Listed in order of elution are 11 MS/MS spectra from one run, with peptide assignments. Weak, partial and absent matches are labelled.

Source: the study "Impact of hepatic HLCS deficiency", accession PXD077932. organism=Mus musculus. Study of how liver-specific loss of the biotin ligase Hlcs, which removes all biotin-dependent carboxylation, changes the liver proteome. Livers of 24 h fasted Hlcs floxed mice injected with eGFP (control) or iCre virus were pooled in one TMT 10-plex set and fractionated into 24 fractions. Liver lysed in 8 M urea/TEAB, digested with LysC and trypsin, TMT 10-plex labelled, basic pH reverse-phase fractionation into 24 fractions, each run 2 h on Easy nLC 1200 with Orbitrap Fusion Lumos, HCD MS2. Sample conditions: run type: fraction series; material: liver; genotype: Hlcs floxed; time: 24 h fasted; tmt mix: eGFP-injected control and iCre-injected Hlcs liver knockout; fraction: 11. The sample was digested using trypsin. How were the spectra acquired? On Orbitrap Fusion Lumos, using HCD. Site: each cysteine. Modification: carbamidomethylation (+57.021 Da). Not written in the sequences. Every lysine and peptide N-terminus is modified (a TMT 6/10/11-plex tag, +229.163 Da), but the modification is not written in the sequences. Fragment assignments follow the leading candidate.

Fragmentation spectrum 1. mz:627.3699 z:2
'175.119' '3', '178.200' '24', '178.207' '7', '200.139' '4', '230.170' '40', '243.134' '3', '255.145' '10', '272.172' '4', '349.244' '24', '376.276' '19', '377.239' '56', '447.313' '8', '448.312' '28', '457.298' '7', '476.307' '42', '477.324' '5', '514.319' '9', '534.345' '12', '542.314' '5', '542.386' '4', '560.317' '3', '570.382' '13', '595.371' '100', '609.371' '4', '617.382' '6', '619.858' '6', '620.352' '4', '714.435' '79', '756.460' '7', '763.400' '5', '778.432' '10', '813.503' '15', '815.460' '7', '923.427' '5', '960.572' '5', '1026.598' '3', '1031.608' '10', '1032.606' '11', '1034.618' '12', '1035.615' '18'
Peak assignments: precursor-CH4SO(2+) (595.371); y5-CH4SO (714.435); b1 (377.239); b2 (476.307); whole tag (230.170); a2 (448.312); a1 (349.244); y1 (376.276); y6-CH4SO (813.503); y3 (534.345); y5 (778.432); y2 (447.313); y4-CH4SO (617.382)
First choice: FVPM(ox)SAK
Reliability: 0.98
Calculated mass: 1252.7255 Da
Precursor mass error: -0.2 ppm
Matched intensity: 69%
Protein: Serine protease inhibitor A3N (Serpina3n, Q91WP6)
Organism: Mus musculus

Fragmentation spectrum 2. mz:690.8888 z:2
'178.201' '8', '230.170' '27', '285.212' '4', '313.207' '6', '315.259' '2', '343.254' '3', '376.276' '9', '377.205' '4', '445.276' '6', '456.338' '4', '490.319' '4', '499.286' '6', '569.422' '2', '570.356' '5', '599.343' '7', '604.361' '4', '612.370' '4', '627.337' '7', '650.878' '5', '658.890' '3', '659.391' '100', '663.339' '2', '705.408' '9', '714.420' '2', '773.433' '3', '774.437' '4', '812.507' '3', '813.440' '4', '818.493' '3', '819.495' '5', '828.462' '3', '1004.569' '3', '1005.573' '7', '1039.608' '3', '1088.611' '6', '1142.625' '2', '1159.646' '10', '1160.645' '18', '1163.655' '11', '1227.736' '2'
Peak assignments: whole tag (230.170); y1 (376.276); y5 (705.408); b2-CH4SO (499.286); y4 (604.361); b1 (377.205); y3 (490.319); b3-CH4SO (612.370); precursor-CH4SO(2+) (658.890); y6 (818.493); y7 (1004.569)
First choice: M(ox)WITNGGK
Reliability: 0.90
Calculated mass: 1379.7637 Da
Precursor mass error: -0.5 ppm
Matched intensity: 24%
Protein: Medium-chain specific acyl-CoA dehydrogenase, mitochondrial (Acadm, P45952)
Organism: Mus musculus

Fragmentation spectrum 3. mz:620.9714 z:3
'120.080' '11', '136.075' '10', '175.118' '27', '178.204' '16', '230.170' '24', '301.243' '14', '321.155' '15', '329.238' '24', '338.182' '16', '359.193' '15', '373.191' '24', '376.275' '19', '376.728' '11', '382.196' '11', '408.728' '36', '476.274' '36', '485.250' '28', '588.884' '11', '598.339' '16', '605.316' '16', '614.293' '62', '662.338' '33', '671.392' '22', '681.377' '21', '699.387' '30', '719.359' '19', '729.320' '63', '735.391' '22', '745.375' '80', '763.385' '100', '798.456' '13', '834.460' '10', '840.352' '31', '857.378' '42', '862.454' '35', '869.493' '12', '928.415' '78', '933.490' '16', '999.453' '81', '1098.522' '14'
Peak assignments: b5 (763.385); y8 (999.453); b5-H2O (745.375); y7 (928.415); y5 (729.320); y4 (614.293); y6 (857.378); b2 (476.274); b6 (862.454); b4 (662.338); y6-NH3 (840.352); b5-CH4SO (699.387); y3 (485.250); y1 (175.118); whole tag (230.170); b1 (329.238); a5 (735.391); b4-CH4SO (598.339); b3 (605.316); b7 (933.490); y2 (338.182); y2-NH3 (321.155); a1 (301.243); y9 (1098.522); b6-CH4SO (798.456); b7-CH4SO (869.493); imm F (120.080); a6 (834.460); imm Y (136.075)
First choice: VM(ox)EGTVAAQDEFYR
Reliability: 0.99
Calculated mass: 1859.8927 Da
Precursor mass error: -0.2 ppm
Matched intensity: 82%
Protein: Tyrosine-protein kinase CSK (Csk, P41241)
Organism: Mus musculus

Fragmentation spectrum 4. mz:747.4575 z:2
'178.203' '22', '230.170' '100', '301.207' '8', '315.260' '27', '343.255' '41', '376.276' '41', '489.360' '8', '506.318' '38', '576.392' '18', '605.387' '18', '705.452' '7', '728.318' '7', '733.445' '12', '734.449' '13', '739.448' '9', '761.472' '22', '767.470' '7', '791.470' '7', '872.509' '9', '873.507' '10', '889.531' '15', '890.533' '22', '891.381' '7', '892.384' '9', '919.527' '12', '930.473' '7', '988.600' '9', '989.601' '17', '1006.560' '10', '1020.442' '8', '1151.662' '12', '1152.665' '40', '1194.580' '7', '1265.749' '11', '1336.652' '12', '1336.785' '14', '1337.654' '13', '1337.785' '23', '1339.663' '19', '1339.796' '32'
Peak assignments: whole tag (230.170); b1 (343.255); y1 (376.276); b2 (506.318); a1 (315.260); y5 (761.472); y3 (576.392); b3 (605.387); y6 (889.531); b4 (733.445); y8 (1151.662); y6-NH3 M+1 (873.507); y6-NH3 (872.509); y7 (988.600); y2 (489.360); a4 (705.452)
First choice: IYVQGQSLK
Reliability: 0.99
Calculated mass: 1492.9019 Da
Precursor mass error: -1.0 ppm
Matched intensity: 54%

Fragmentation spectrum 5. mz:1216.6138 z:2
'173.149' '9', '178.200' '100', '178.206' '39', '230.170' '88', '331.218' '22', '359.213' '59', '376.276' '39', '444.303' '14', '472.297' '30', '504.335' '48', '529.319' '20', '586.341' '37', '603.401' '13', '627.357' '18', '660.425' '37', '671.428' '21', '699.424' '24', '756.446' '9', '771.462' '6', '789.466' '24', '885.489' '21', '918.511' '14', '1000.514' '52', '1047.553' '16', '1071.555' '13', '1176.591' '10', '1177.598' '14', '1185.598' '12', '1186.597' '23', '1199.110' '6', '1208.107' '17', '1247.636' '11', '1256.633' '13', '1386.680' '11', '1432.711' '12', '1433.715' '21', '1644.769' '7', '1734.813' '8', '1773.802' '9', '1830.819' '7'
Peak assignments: whole tag (230.170); b1 (359.213); b8 (1000.514); y2 (504.335); y1 (376.276); b4 (586.341); y4 (660.425); b2 (472.297); y5 (789.466); b5 (699.424); a1 (331.218); b7 (885.489); a5 (671.428); y11 M+1 (1433.715); b3 (529.319); precursor-NH3(2+) (1208.107); y7 (1047.553); y6 (918.511); a2 (444.303); y8 M+1 (1177.598); y3 (603.401); b11 (1256.633); b9 (1071.555); y11 (1432.711); b10 (1185.598); y9 (1247.636); y8 (1176.591); b6 (756.446); y5-H2O (771.462)
First choice: ELGGLGEDANAEEEEGVQK
Reliability: 0.99
Calculated mass: 2431.2120 Da
Precursor mass error: +0.4 ppm
Matched intensity: 75%
Protein: Protein canopy homolog 3 (Cnpy3, Q9DAU1)
Organism: Mus musculus

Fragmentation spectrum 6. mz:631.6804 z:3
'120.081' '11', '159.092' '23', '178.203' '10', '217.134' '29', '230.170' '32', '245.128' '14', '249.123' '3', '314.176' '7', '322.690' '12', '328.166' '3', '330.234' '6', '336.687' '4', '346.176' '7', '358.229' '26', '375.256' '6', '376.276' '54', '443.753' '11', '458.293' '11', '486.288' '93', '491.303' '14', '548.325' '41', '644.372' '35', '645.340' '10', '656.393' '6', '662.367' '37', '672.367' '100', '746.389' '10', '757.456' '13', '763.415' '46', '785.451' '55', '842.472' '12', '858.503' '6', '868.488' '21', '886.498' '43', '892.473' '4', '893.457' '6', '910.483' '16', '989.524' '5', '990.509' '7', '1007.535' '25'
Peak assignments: b3 (672.367); b2 (486.288); b4 (785.451); y1 (376.276); y5 (763.415); b5 (886.498); y3 (548.325); y4 (662.367); a3 (644.372); whole tag (230.170); int. PF-CO (217.134); b1 (358.229); y7 (1007.535); imm W (159.092); b5-H2O (868.488); y6 (910.483); y2 (491.303); int. PF (245.128); a4 (757.456); imm F (120.081); a2 (458.293); y4-NH3 (645.340); y5-NH3 (746.389); int. TPF (346.176); y7-NH3 (990.509); a5 (858.503); a1 (330.234); y6-NH3 (893.457); y7-H2O (989.524); y6-H2O (892.473); int. FT (249.123); int. TPF-H2O (328.166)
First choice: QQWITPFTNGDK
Reliability: 0.99
Calculated mass: 1892.0198 Da
Precursor mass error: -0.2 ppm
Matched intensity: 92%
Protein: Short-chain specific acyl-CoA dehydrogenase, mitochondrial (Acads, Q07417)
Organism: Mus musculus

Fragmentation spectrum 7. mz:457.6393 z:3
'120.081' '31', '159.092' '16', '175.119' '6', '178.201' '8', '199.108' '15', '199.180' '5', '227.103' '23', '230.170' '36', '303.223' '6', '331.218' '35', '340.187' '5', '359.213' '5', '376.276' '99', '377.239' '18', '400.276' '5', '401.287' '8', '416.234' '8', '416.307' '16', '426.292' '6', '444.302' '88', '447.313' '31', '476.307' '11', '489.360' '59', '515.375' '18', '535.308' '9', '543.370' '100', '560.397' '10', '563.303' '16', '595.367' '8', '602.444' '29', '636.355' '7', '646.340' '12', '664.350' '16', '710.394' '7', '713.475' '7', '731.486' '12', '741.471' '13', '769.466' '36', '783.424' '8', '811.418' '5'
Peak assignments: b3 (543.370); y1 (376.276); b2 (444.302); y2 (489.360); b5 (769.466); whole tag (230.170); b1 (331.218); y3 (602.444); int. PE (227.103); a3 (515.375); a2 (416.307); int. PE-CO (199.108); a5 (741.471); y4 (731.486); y4-H2O (713.475); a1 (303.223); b2-H2O (426.292); int. PEL (340.187)
First choice: TLVPELIK
Reliability: 0.99
Calculated mass: 1369.8950 Da
Precursor mass error: +0.8 ppm
Matched intensity: 71%
Protein: Methylmalonyl-CoA mutase, mitochondrial (Mmut, P16332)
Organism: Mus musculus

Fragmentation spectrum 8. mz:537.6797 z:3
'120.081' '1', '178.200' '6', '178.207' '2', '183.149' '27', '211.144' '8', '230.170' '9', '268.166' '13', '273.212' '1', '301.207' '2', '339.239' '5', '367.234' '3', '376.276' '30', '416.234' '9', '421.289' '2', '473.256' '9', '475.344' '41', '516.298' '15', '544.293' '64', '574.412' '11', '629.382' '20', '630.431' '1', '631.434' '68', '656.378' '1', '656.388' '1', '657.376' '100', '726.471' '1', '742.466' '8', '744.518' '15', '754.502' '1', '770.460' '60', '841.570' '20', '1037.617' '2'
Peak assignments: b5 (657.376); y4 (631.434); b4 (544.293); b6 (770.460); y2 (475.344); y1 (376.276); int. LP-CO (183.149); y6 (841.570); a5 (629.382); y5 (744.518); a4 (516.298); int. PIG (268.166); y3 (574.412); whole tag (230.170); b3 (473.256); b2 (416.234); a6 (742.466); int. LP (211.144); int. PIGV (367.234); b9 (1037.617); y6(2+) (421.289); b1 (301.207); a1 (273.212)
First choice: ADGALLPIGVVK
Reliability: 0.99
Calculated mass: 1610.0173 Da
Precursor mass error: -0.0 ppm
Matched intensity: 97%
Protein: Intercellular adhesion molecule 1 (Icam1, P13597)
Organism: Mus musculus

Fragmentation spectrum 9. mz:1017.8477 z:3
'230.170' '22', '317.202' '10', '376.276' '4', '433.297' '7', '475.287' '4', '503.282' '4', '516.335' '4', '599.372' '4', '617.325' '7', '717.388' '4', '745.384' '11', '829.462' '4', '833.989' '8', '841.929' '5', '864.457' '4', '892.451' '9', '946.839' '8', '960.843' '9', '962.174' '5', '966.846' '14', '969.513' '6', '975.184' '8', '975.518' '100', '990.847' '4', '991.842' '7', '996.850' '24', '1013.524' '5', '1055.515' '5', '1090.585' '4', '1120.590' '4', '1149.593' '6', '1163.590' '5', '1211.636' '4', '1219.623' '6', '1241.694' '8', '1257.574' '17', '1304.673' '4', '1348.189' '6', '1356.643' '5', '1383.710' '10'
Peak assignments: whole tag (230.170); b8 (1257.574); b4 (745.384); b1 (317.202); b5 (892.451); b3 (617.325); y2 (433.297); b12(2+) (841.929); b6 (1055.515); b9 (1356.643); y1 (376.276); b2 (503.282); a5 (864.457); a2 (475.287); y3-CH4SO (516.335); a4 (717.388)
First choice: SWNQFYSDVLGRPTTLTEM(ox)M(ox)GK
Reliability: 0.99
Calculated mass: 3050.5247 Da
Precursor mass error: -1.1 ppm
Matched intensity: 32%
Protein: UDP-glucuronosyltransferase (Ugt2b1, Q8R084)
Organism: Mus musculus

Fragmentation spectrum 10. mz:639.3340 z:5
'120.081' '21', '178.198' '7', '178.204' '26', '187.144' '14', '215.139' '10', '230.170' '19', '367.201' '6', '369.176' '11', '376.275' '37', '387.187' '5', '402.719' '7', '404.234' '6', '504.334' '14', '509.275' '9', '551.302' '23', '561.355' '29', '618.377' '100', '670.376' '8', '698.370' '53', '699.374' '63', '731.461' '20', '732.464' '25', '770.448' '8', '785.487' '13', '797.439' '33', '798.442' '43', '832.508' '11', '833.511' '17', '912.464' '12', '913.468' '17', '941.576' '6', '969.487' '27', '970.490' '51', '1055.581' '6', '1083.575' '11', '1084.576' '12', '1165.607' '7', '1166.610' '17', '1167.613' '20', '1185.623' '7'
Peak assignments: b15-NH3(2+) (969.487); imm F (120.081); whole tag (230.170); y7 (785.487); b7(2+) (509.275); b5(2+) (402.719); y9 (941.576); b4(2+) (367.201)
First choice: THHQAVNFNIFEGMVCHGVPLVTISR
Reliability: 0.60

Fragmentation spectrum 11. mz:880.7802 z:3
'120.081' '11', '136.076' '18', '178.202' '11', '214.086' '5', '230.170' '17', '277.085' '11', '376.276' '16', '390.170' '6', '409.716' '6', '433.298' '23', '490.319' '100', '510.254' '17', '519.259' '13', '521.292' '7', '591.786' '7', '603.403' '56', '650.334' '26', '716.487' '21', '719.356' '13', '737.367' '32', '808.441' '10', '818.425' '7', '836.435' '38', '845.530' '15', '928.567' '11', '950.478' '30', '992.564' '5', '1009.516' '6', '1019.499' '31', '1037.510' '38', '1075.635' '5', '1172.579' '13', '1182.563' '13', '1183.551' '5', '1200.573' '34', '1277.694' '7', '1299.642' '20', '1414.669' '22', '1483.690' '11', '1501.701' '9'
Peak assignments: y3 (490.319); y4 (603.403); b6 (836.435); b8 (1037.510); b9 (1200.573); b5 (737.367); b8-H2O (1019.499); b7 (950.478); b4 (650.334); y2 (433.298); b11 (1414.669); y5 (716.487); b10 (1299.642); imm Y (136.076); whole tag (230.170); y1 (376.276); y6 (845.530); b9-H2O (1182.563); b5-H2O (719.356); a9 (1172.579); int. M(ox)E (277.085); y7-CH4SO (928.567); imm F (120.081); b12-H2O (1483.690); a6 (808.441); b12 (1501.701); b6-H2O (818.425); y10-CH4SO (1277.694); b3 (521.292); a8 (1009.516); int. M(ox)EL (390.170); b9-NH3 (1183.551); y7 (992.564); y8-CH4SO (1075.635)
First choice: GSFESVNSYVDSFM(ox)ELLGGK
Reliability: 0.99
Calculated mass: 2639.3195 Da
Precursor mass error: -0.3 ppm
Matched intensity: 92%
Protein: Group XIIB secretory phospholipase A2-like protein (Pla2g12b, Q99P27)
Organism: Mus musculus